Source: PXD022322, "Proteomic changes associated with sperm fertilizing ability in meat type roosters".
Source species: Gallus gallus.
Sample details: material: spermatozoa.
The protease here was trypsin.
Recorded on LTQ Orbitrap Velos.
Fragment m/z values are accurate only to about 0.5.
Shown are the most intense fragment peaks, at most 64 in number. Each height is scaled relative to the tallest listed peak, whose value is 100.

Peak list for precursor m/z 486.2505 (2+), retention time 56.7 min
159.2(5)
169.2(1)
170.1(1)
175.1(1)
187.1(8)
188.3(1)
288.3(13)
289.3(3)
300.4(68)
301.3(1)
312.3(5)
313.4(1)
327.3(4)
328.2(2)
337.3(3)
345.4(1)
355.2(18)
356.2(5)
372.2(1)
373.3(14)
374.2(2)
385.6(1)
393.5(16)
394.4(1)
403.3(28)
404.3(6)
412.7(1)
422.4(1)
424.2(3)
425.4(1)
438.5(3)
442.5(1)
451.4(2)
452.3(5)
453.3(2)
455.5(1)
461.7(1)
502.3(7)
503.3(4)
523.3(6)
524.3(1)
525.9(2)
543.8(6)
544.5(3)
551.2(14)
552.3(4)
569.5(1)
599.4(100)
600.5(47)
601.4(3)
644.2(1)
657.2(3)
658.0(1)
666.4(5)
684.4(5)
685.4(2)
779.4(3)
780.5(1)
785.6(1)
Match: EGWPVDIR (very high)
Theoretical neutral mass: 970.4872 Da
Precursor mass error: -0.8 ppm
Matched intensity: 81%
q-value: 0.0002
Identified fragments: b2 at 187.1, y2 at 288.3, y5^2 at 300.4, b3-18 at 355.2, b3 at 373.3, b3 isotope at 374.2, y6^2 at 393.5, y3 at 403.3, y3 isotope at 404.3, b4-18 at 452.3, b4-18 isotope at 453.3, y4 at 502.3, b5-18 at 551.2, b5-18 isotope at 552.3, y5 at 599.4, y5 isotope at 600.5, b6-18 at 666.4, b6 at 684.4, b6 isotope at 685.4, b7-18 at 779.4, b7-18 isotope at 780.5